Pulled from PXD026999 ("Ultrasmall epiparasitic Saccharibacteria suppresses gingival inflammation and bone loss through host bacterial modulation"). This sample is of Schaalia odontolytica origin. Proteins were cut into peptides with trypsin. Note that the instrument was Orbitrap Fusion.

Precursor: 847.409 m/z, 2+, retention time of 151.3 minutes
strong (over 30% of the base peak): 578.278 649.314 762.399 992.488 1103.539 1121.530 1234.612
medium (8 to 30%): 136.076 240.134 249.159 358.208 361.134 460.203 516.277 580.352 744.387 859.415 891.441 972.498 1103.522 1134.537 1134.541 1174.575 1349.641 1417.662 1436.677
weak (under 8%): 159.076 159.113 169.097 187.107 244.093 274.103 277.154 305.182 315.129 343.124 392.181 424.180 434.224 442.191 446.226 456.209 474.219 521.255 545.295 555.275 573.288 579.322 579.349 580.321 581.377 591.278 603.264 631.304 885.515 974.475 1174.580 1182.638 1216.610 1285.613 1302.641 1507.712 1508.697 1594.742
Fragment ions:
1103.539: y10
1417.662: y13
859.415: y8
249.159: a2
1174.575: y11
972.498: y9
358.208: y3
136.076: immonium Y
744.387: y7
516.277: y5
315.129: DQA internal
277.154: b2
631.304: y6
392.181: b3
591.278: b5
274.103: DGT internal
1285.613: y12-17
1302.641: y12
What it could be:
1. YIDQAMLDLDGTPNK (prob. 50%)
2. YIDQAMIDLDGTPNK (prob. 50%)
These differ only by I and L, which have the same mass.
Observed mass: 1692.803 Da